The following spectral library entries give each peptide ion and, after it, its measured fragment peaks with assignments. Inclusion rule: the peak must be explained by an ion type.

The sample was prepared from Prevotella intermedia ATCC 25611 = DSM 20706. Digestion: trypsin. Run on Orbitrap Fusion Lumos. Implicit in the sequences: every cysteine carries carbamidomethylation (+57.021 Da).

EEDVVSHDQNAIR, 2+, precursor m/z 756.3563
102.054		3 [a1]
110.071		9 [imm(H)]
175.118		16 [y1]
187.107		8 [internal-VS]
215.102		5 [internal-DV]
231.098		7 [a2]
241.081		14 [b2-H2O]
259.092		7 [b2]
288.203		4 [y2]
356.108		42 [b3-H2O]
374.119		35 [b3]
427.217		15 [y7++]
445.191		9 [a4]
455.177		10 [b4-H2O]
470.733		21 [y8++]
473.186		10 [b4]
473.282		7 [y4]
520.266		10 [y9++]
569.801		5 [y10++]
584.318		4 [y5-NH3]
601.341		25 [y5]
627.314		10 [y11++]
699.341		4 [y6-NH3]
716.367		29 [y6]
747.352		30 [precursor-H2O++]
853.425		32 [y7]
923.432		6 [y8-NH3]
940.457		100 [y8]
1022.495		3 [y9-NH3]
1039.526		46 [y9]
1253.619		12 [y11]
Confidence: 0.99